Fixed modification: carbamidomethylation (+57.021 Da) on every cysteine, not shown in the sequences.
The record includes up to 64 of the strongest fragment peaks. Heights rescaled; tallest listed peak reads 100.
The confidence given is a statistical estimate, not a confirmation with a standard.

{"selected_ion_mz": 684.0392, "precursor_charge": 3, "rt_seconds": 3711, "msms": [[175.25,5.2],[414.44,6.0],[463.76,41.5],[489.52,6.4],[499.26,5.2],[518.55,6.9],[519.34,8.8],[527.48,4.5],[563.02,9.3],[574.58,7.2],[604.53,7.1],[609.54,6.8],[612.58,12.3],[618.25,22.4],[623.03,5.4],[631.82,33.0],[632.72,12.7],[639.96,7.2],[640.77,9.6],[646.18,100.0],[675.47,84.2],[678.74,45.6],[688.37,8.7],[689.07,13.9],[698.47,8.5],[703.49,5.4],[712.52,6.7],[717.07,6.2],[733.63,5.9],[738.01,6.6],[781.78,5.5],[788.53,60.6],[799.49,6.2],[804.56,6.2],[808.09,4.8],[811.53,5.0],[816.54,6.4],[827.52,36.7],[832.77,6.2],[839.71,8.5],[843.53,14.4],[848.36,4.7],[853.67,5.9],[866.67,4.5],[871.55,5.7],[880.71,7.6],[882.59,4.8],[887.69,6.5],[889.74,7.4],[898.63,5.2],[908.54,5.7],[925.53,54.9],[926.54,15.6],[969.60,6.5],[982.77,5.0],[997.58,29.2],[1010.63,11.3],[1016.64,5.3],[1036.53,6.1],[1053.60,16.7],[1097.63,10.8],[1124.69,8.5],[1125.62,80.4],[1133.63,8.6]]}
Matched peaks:
y1+: 175.25
b7++: 414.44
b9++: 499.26
y9++: 527.48
y10++: 563.02
y11++: 612.58
y5+: 618.25
b11++: 631.82
y17+++: 646.18
y6+: 675.47
b12++: 688.37
b6+: 698.47
b13++: 717.07
y13++: 733.63
y7+: 788.53
a7+: 799.49
b7+: 827.52
y15++: 839.71
y8+: 925.53
b9+: 997.58
y9-NH3+: 1036.53
y9+: 1053.60
a10+: 1097.63
y10+: 1124.69
b10+: 1125.62
Top hit: DTRLVLEVAQHLGENTVR (99%)
Modified residues: none
Precursor mass error: -0.5 ppm
Share of listed intensity explained: 64%
Backbone bonds with an ion: 12 of 17
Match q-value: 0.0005
From protein: ATP synthase subunit beta (ATP5F1B, A0A6J0SV67)
Organism: Pogona vitticeps
Observed mass: 2049.096 Da

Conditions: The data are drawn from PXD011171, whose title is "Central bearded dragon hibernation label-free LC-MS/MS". The material is from Pogona vitticeps. Digestion protease: trypsin. Instrument = Orbitrap Fusion Lumos. Fragment tolerance: 0.5 m/z.